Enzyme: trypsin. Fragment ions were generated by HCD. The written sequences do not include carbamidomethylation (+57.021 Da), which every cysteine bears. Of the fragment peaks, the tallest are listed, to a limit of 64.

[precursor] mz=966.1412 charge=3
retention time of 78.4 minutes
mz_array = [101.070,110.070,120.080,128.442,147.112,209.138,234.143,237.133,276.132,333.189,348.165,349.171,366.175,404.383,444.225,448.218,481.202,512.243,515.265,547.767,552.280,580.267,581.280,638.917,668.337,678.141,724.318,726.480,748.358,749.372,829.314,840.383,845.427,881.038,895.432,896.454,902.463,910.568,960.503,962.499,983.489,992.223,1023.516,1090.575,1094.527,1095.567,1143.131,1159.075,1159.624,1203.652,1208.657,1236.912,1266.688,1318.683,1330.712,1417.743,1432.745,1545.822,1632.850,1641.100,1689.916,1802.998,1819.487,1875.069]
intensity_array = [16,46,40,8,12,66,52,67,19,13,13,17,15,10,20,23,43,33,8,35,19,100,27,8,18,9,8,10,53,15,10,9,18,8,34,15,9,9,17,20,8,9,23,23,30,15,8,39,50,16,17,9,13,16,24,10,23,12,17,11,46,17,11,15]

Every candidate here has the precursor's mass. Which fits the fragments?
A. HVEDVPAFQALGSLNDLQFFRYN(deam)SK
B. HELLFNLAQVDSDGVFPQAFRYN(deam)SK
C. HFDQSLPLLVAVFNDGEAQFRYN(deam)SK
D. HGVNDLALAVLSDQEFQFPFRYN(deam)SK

A, which is HVEDVPAFQALGSLNDLQFFRYN(deam)SK. Ion matches (b and y): 16 for A, 5 for B, 5 for C and 6 for D.

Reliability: probable
Interpreted peaks:
101.070 Q immonium
110.070 H immonium
120.080 F immonium
147.112 y1
209.138 a2
234.143 y2
237.133 b2
276.132 FQ internal
348.165 b3-H2O
349.171 y3
366.175 b3
444.225 PAFQ internal
448.218 b8^2
481.202 b4
512.243 y4
547.767 b10^2
552.280 a5
580.267 b5
668.337 y5
748.358 b7
845.427 y14^2
895.432 b8
1094.527 b10
1159.075 y20^2